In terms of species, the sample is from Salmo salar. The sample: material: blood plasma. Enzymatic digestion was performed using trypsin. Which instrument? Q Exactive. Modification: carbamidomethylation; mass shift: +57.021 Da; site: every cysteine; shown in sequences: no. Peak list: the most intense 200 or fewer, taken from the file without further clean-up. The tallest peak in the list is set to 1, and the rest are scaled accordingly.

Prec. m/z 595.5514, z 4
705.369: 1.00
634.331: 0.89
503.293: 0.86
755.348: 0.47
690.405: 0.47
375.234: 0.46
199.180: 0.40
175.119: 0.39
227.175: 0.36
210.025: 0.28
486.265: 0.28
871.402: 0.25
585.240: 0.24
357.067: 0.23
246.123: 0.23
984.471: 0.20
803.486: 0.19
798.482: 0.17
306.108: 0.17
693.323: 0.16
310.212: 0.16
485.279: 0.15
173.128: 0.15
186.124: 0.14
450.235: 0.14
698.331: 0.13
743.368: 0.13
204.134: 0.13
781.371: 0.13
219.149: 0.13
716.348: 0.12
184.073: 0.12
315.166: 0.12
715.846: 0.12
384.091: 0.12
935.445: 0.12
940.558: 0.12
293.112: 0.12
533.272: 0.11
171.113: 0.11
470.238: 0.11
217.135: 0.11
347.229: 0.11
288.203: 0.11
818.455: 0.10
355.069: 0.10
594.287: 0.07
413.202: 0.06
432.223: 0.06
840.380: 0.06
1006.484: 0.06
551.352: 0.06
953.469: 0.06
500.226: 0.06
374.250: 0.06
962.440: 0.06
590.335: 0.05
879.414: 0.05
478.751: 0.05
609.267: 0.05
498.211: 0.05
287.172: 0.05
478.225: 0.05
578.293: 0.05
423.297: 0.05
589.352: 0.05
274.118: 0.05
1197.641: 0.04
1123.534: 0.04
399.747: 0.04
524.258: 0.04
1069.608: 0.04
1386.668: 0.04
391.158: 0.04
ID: GTKYQDFLGKEYMIAMQSLR
ID confidence: high, 99%
Calculated mass: 2378.1763 Da
Precursor mass error: +0.1 ppm
Explained intensity: 47%
Bond coverage: 14 of 19
Observed mass: 2378.176 Da
Residues the ladder does not order: G1-K3, G9-Y12
Matched peaks: y1 175.119, y2 288.203, y3 375.234, y4 503.293, y5 634.331, y6 705.369, y7 818.455, b3 287.172, b4 450.235, b5 578.293, b6 693.323, b7 840.380, b8 953.469, b12^2 715.846, b13^2 781.371, y4-H2O 485.279, y4-NH3 486.265, b4-H2O 432.223, int(LG) 171.113, int(GK) 186.124, int(EY) 293.112, int(GKE) 315.166, int(QDF) 391.158, int(GKEY) 478.225, b12^2+i 716.348